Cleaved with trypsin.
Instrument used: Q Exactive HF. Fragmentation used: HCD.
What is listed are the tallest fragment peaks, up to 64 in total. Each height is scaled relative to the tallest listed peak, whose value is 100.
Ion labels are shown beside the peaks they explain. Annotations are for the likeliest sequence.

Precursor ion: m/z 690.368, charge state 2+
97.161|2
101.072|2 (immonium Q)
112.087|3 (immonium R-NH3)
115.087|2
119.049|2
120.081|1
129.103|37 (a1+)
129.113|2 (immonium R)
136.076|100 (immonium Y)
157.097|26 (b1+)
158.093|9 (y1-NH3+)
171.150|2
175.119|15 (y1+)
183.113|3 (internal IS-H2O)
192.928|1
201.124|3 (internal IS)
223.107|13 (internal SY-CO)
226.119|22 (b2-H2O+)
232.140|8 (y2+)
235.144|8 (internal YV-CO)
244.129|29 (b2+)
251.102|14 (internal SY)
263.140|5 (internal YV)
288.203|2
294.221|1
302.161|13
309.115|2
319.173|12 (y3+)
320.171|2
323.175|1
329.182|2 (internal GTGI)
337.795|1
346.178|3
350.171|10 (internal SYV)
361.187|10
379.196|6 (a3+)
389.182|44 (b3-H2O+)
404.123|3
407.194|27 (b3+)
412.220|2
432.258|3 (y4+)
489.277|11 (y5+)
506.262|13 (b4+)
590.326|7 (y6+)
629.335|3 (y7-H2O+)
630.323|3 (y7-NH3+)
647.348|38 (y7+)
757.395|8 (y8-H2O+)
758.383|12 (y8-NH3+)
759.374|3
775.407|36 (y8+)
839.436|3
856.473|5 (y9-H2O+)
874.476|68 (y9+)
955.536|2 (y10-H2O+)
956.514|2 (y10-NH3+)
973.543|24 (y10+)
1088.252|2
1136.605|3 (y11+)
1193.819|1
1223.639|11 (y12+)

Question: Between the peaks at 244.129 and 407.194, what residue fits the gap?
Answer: Difference 163.065, in line with tyrosine (Y) (residue mass 163.063).

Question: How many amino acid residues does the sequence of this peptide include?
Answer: It has 13 residues.

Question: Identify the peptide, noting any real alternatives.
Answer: [+43.0058]-ISYVVQGTGISGR
Reliability: 90%

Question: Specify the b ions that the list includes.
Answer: b1, b2, b3 and b4.

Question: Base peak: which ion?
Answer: The ion immonium Y gives the peak at m/z 136.076; it corresponds to the immonium ion of tyrosine.

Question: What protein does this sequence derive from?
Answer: 12S seed storage protein CRC (CRC, Q96318), residues 96 to 108 (other genes whose proteins hold it: 2).

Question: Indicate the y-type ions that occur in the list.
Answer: y1, y2, y3, y4, y5, y6, y7, y8, y9, y10, y11 and y12.